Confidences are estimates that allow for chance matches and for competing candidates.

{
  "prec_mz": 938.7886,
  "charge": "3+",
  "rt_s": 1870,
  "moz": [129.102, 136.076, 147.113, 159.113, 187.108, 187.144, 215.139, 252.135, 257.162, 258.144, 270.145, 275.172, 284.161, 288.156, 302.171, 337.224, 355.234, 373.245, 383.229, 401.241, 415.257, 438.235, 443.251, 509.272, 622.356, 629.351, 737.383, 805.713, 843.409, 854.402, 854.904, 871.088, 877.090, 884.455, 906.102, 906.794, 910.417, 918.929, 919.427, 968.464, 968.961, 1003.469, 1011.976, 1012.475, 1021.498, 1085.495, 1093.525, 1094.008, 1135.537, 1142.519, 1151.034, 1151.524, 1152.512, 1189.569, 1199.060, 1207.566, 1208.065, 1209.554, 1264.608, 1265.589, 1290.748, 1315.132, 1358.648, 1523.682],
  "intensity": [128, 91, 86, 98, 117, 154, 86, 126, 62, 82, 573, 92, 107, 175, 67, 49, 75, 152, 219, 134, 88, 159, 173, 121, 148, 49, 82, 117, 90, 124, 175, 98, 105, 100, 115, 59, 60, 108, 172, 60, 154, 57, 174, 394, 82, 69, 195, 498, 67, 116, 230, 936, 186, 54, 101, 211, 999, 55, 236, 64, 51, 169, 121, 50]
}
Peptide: VSTILDYSVEGKEEENHFDLAYQK
Conf.: 99%
Calculated mass: 2813.3396 Da
Precursor error: +1.6 ppm
Explained intensity: 55%
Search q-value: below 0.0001
Protein match: Proline dehydrogenase (Celly_2975, F0RCR0)
Location: 86-109
Observed mass: 2813.344 Da
Fragment assignments: 129.10 is y(1)-18, 136.08 is imm Y, 147.11 is y(1), 159.11 is a(2), 187.11 is b(2), 187.14 is internal TI-28, 215.14 is internal TI, 257.16 is y(2)-18, 258.14 is y(2)-17, 270.15 is b(3)-18, 275.17 is y(2), 284.16 is internal STI-18, 288.16 is b(3), 302.17 is internal STI, 373.25 is a(4), 383.23 is b(4)-18, 401.24 is b(4), 415.26 is internal STIL, 438.24 is y(3), 443.25 is internal TILD, 509.27 is y(4), 622.36 is y(5), 629.35 is b(6), 737.38 is y(6), 854.40 is y(14)^2, 854.90 is y(14)^2 M+1, 884.46 is y(7), 910.42 is y(15)-17^2, 918.93 is y(15)^2, 919.43 is y(15)^2 M+1, 968.46 is y(16)^2, 1003.47 is y(17)-17^2, 1011.98 is y(17)^2, 1012.48 is y(17)^2 M+1, 1142.52 is y(19)-17^2, 1151.03 is y(19)^2, 1199.06 is y(20)-17^2, 1207.57 is y(20)^2, 1264.61 is y(10)

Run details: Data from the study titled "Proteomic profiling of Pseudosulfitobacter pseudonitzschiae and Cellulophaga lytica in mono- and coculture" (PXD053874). Species listed for the study: Cellulophaga lytica and Pseudosulfitobacter pseudonitzschiae. Experimental condition: material: cells from agar colonies; medium: RMAR agar (1.2% agar). Protease for the digest: trypsin. The peptide ions were fragmented by HCD; the mass spectrometer was Orbitrap Exploris 480.